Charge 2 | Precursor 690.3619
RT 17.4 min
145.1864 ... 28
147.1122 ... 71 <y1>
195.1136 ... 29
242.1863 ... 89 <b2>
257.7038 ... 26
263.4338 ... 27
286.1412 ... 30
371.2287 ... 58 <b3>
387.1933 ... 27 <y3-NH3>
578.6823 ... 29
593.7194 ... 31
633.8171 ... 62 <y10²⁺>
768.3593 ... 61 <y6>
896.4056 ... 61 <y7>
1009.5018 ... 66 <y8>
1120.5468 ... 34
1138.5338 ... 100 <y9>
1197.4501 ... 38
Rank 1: LKELQNSYQEK 99%
Calculated mass: 1378.7092 Da
Intensity explained: 69%
Backbone bonds with an ion: 6 of 10
Measured neutral mass: 1378.709 Da
Residues the ladder does not order: N6-E10

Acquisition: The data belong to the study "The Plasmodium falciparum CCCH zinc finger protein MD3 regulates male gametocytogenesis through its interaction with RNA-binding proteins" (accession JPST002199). The study asks how the CCCH zinc finger protein MD3 controls male gametocyte development in Plasmodium falciparum. Proximity labelling (BioID) of MD3 in gametocytes, followed by mass spectrometry of the biotinylated proteins, was used to map its interaction network. Sample details: organism: Plasmodium falciparum. The protease here was trypsin. The peptide ions were fragmented by HCD.